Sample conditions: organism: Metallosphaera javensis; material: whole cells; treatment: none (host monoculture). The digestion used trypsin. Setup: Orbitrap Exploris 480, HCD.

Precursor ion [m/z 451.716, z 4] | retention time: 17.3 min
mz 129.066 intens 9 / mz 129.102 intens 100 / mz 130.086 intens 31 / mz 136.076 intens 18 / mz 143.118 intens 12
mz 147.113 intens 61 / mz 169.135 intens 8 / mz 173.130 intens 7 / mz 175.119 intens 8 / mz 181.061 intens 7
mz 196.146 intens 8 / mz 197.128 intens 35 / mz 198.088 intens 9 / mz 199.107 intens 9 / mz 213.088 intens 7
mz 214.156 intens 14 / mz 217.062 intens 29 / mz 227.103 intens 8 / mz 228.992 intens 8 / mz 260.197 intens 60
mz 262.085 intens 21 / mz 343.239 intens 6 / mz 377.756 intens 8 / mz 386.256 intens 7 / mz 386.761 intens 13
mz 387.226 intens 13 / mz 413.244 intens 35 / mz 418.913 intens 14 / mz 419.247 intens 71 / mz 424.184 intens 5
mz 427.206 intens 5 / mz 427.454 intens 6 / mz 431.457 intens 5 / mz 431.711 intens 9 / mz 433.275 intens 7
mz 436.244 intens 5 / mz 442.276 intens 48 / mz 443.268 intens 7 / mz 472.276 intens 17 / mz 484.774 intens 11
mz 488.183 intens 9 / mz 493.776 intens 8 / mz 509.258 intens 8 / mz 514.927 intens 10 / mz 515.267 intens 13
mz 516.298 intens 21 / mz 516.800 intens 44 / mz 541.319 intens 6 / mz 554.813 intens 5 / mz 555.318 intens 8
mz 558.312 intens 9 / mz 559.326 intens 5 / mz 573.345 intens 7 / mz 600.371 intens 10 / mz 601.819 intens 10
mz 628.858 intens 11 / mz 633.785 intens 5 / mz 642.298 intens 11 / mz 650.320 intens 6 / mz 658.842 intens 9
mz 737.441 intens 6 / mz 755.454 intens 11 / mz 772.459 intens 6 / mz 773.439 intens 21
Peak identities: 147.113 y1 +K; 260.197 y2 +I; 472.276 y4 +PD; 600.371 y5 +K; 493.776 y8(2+) +EEK; 601.819 y10(2+) +SE; 658.842 y11(2+) +N; 514.927 y13(3+) +PE; 262.085 b2 +M[+15.9949]N; 488.183 b4 +PE; 129.102 y1-18; 130.086 y1-17; 484.774 y8-18(2+); 650.320 y11-17(2+); 198.088 b2-64; 424.184 b4-64
Putative peptide: M[+15.9949]NPENSEEEKKPDIK
How sure: 99%
Lower-ranked matches: none close
Mods: oxidation on M1
Formula: C74H122N20O30S
Calculated monoisotopic mass: 1802.8356 Da
Matched intensity: 37%
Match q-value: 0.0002
Precursor neutral mass: 1802.835 Da